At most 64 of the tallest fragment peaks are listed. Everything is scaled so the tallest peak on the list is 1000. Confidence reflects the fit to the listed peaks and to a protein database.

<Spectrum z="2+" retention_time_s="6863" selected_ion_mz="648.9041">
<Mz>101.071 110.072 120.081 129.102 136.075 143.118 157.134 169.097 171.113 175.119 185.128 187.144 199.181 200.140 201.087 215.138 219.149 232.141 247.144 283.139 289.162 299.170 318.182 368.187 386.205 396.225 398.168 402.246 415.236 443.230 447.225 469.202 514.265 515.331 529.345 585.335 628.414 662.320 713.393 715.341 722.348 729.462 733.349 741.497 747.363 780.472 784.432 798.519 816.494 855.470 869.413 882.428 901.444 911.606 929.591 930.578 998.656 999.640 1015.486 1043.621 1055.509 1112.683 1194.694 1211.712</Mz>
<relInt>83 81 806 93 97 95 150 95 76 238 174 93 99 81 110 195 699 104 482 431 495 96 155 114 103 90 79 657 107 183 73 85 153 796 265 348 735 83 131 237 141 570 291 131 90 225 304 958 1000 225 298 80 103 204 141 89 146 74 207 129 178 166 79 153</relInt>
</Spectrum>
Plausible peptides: {"IANSLGLVGALIR": 0.99}
Modifications: none
Monoisotopic mass: 1295.7925 Da
Error: +0.9 ppm
Matched intensity: 21%
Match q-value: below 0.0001
Order taken from the database: I1-A2, G9-I12
Peak identities: y8 (798.519); y6 (628.414); y5 (529.345); y1 (175.119); y9 (911.606); b2 (185.128); y11 (1112.683); a2 (157.134); y7 (741.497); b4 (386.205); b3 (299.170)
Further peaks fit a co-eluting peptide: FVAEGGTAPANLSTLIIGGR (3+), giving y2 (232.141); b2 (247.144); y3 (289.162); b3 (318.182); y4 (402.246); b4 (447.225); y5 (515.331); y7 (729.462); b8 (733.349); y8 (816.494); b10 (901.444); b11 (1015.486); y10 (1043.621); y12 (1211.712)

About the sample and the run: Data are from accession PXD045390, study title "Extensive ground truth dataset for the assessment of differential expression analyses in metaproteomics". Digest: trypsin. Precursors were fragmented using HCD; instrument: Orbitrap Exploris 480.